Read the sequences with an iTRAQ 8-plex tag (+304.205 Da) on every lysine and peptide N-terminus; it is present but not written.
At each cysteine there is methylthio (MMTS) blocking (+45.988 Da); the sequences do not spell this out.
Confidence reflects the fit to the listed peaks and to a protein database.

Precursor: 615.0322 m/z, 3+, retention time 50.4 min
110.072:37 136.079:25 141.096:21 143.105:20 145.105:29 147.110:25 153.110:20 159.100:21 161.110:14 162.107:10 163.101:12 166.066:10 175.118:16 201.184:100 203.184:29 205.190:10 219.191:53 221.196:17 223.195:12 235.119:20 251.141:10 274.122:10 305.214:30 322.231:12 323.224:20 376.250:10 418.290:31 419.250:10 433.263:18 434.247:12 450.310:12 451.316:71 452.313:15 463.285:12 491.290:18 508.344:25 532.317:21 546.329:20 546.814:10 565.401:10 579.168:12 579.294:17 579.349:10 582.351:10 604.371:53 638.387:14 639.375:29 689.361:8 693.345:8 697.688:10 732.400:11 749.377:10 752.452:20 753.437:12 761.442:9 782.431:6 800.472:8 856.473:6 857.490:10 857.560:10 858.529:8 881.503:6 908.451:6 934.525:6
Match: WLPVGPHIMGK
Match confidence: 99%
Modified residues: only the fixed ones
Chemical formula: C73[13C]14H139N21[15N]2O18S
Calculated monoisotopic mass: 1842.0800 Da
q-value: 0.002
Source protein: Thiol S-methyltransferase TMT1B (TMT1B, Q6UX53)
Observed mass: 1842.075 Da
Fragment assignments: {"451.32": "y1", "604.37": "b2", "110.07": "immonium H", "305.21": "whole tag", "639.38": "y3", "508.34": "y2", "752.45": "y4", "491.29": "b1"}

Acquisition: The biological material was derived from Homo sapiens. Recorded for this sample: strain: Calu-3; material: cells. Digestion: trypsin. Analysis was carried out on TripleTOF 5600.